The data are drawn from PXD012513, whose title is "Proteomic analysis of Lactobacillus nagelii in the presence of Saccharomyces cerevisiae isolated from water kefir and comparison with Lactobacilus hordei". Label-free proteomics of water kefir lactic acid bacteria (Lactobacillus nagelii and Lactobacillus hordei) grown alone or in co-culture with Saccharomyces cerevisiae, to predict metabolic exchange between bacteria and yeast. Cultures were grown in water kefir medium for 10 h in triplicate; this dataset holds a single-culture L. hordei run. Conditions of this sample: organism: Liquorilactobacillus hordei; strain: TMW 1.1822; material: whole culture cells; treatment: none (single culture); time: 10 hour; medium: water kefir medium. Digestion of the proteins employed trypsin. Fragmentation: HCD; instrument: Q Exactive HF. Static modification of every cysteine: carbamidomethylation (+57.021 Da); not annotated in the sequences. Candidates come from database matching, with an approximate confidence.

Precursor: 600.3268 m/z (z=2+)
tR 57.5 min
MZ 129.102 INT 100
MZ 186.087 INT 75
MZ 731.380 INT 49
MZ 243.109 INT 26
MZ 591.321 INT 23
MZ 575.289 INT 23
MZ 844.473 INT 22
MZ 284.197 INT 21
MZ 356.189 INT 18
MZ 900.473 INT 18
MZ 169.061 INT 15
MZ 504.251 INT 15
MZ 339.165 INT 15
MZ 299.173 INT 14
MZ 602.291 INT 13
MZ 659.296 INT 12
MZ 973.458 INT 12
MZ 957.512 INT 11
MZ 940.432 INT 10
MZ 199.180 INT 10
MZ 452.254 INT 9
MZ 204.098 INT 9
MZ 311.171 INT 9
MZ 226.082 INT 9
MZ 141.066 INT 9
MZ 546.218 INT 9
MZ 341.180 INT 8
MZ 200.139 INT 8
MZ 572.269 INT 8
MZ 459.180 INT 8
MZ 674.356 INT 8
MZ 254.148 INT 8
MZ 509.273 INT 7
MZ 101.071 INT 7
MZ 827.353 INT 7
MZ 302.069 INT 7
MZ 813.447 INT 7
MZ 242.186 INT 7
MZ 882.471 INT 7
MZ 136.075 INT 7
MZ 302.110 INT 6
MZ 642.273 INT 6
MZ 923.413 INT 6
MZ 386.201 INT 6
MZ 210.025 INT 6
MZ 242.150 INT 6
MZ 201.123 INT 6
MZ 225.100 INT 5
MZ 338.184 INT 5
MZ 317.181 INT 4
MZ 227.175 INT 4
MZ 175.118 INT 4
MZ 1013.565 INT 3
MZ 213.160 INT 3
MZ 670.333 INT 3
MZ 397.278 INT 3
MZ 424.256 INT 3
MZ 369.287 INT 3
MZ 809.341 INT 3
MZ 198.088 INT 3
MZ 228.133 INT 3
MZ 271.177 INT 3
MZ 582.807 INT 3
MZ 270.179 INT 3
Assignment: QNLLGVAGTGNR
Probability: 0.99
Molecular formula: C49H86N18O17
Mass error: -2.3 ppm
Matched intensity: 36%
Bond coverage: 7 of 11
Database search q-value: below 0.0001
Protein match: Ribonucleotide reductase stimulatory protein (BSQ49_02850, A0A3S6QMT1)
Position in protein: 65-76
Residues the ladder does not order: Q1-N2, G8-N11
Identified fragments:
MZ 129.102 INT 100 <n/a>
MZ 186.087 INT 75 <n/a>
MZ 731.380 INT 49 <y8>
MZ 243.109 INT 26 <b2>
MZ 591.321 INT 23 <precursor-H2O 2+>
MZ 575.289 INT 23 <y6>
MZ 844.473 INT 22 <y9>
MZ 284.197 INT 21 <int. LLG>
MZ 356.189 INT 18 <b3>
MZ 900.473 INT 18 <n/a>
MZ 169.061 INT 15 <n/a>
MZ 504.251 INT 15 <y5>
MZ 339.165 INT 15 <b3-NH3>
MZ 299.173 INT 14 <n/a>
MZ 602.291 INT 13 <n/a>
MZ 659.296 INT 12 <n/a>
MZ 973.458 INT 12 <n/a>
MZ 957.512 INT 11 <n/a>
MZ 940.432 INT 10 <n/a>
MZ 199.180 INT 10 <n/a>
MZ 452.254 INT 9 <b4-NH3>
MZ 204.098 INT 9 <n/a>
MZ 311.171 INT 9 <n/a>
MZ 226.082 INT 9 <b2-NH3>
MZ 141.066 INT 9 <n/a>
MZ 546.218 INT 9 <n/a>
MZ 341.180 INT 8 <n/a>
MZ 200.139 INT 8 <n/a>
MZ 572.269 INT 8 <n/a>
MZ 459.180 INT 8 <n/a>
MZ 674.356 INT 8 <y7>
MZ 254.148 INT 8 <n/a>
MZ 509.273 INT 7 <b5-NH3>
MZ 101.071 INT 7 <a1>
MZ 827.353 INT 7 <n/a>
MZ 302.069 INT 7 <n/a>
MZ 813.447 INT 7 <n/a>
MZ 242.186 INT 7 <n/a>
MZ 882.471 INT 7 <n/a>
MZ 136.075 INT 7 <n/a>
MZ 302.110 INT 6 <n/a>
MZ 642.273 INT 6 <n/a>
MZ 923.413 INT 6 <n/a>
MZ 386.201 INT 6 <n/a>
MZ 210.025 INT 6 <n/a>
MZ 242.150 INT 6 <n/a>
MZ 201.123 INT 6 <n/a>
MZ 225.100 INT 5 <b2-H2O>
MZ 338.184 INT 5 <b3-H2O>
MZ 317.181 INT 4 <n/a>
MZ 227.175 INT 4 <n/a>
MZ 175.118 INT 4 <y1>
MZ 1013.565 INT 3 <n/a>
MZ 213.160 INT 3 <n/a>
MZ 670.333 INT 3 <n/a>
MZ 397.278 INT 3 <n/a>
MZ 424.256 INT 3 <n/a>
MZ 369.287 INT 3 <n/a>
MZ 809.341 INT 3 <n/a>
MZ 198.088 INT 3 <n/a>
MZ 228.133 INT 3 <int. GVA>
MZ 271.177 INT 3 <n/a>
MZ 582.807 INT 3 <n/a>
MZ 270.179 INT 3 <int. LGV>